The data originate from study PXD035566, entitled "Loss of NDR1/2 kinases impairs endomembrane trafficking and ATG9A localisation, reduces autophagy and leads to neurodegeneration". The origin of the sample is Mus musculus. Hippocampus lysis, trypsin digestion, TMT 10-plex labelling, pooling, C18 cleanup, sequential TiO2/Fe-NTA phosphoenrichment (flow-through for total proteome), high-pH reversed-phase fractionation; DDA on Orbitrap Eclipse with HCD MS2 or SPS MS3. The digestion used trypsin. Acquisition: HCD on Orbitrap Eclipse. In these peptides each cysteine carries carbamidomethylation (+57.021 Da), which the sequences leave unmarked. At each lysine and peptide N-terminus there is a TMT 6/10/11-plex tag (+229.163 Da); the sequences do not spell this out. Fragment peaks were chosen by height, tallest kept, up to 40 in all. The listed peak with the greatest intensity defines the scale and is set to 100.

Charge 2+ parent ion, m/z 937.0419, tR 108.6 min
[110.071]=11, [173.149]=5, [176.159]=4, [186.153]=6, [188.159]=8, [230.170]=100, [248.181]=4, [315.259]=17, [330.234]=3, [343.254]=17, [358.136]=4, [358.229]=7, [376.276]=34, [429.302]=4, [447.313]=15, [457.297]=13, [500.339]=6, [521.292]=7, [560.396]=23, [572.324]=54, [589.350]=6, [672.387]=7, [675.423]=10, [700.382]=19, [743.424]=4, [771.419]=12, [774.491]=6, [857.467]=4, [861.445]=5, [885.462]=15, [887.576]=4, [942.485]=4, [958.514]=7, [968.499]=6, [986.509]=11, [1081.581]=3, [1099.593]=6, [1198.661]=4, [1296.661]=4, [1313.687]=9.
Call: LNDQANTLVDLAK
Reliability: 99%
Alternatives: none close
Elemental formula: C76[13C]8H143N19[15N]2O26 | Matched intensity: 84% | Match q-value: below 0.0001 | Source protein: Small conductance calcium-activated potassium channel protein 2 (Kcnn2, P58390) | Protein positions: 732-744 | Protein's organism: Mus musculus | Residues the ladder does not order: none
Annotation: 230.170 -> tag ion | 315.259 -> a(1) | 343.254 -> b(1) | 358.136 -> internal NDQ | 376.276 -> y(1) | 429.302 -> a(2) | 447.313 -> y(2) | 457.297 -> b(2) | 560.396 -> y(3) | 572.324 -> b(3) | 672.387 -> a(4) | 675.423 -> y(4) | 700.382 -> b(4) | 743.424 -> a(5) | 771.419 -> b(5) | 774.491 -> y(5) | 857.467 -> a(6) | 885.462 -> b(6) | 887.576 -> y(6) | 958.514 -> a(7) | 968.499 -> b(7)-H2O | 986.509 -> b(7) | 1081.581 -> b(8)-H2O | 1099.593 -> b(8) | 1198.661 -> b(9) | 1296.661 -> b(10)-NH3 | 1313.687 -> b(10)